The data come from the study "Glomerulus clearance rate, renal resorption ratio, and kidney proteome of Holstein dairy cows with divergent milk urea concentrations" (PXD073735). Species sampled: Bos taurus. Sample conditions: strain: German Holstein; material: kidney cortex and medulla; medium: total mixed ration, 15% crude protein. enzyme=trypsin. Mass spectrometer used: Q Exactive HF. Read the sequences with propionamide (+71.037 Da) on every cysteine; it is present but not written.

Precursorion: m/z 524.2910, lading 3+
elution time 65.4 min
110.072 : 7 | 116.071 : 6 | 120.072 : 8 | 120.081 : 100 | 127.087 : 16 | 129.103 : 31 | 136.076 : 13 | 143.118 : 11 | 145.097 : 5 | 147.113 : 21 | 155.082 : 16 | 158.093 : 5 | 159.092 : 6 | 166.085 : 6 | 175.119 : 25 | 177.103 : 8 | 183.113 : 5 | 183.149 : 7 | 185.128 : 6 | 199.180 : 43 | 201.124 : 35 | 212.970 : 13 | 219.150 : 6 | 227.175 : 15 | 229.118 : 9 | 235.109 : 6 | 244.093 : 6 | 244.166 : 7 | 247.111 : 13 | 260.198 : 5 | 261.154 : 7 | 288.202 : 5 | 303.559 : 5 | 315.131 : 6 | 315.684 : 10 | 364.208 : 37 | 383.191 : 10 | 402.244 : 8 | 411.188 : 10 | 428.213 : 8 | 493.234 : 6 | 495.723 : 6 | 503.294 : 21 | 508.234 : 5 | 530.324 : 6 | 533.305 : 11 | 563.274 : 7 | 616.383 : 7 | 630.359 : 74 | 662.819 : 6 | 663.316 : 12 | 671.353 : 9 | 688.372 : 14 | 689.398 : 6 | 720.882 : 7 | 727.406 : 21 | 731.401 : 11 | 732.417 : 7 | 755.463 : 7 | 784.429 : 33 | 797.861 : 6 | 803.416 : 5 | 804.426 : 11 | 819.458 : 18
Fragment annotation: y1+ +R (175.12) | y2+ +I (288.20) | y5+ +SSA (533.31) | y6+ +P (630.36) | y6++ (315.68) | y7+ +P (727.41) | y7++ (364.21) | y8+ +G (784.43) | b3+ +QEG (315.13) | b4+ +I (428.21) | b6+ +IF (688.37) | y1-NH3+ (158.09) | b4-NH3+ (411.19) | int(GP-CO) (127.09) | int(GP) (155.08) | int(AI) (185.13) | int(II-CO) (199.18) | int(II) (227.18) | immonium F (120.08)
Best match: QEGIIFVGPPSSAIR
P(correct): 99%
Formula: C71H115N19O21
Error: -0.2 ppm
Intensity explained: 52%
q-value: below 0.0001
Protein: Methylcrotonoyl-CoA carboxylase subunit alpha, mitochondrial (MCCC1, E1BGC1)
Precursor neutral mass: 1569.851 Da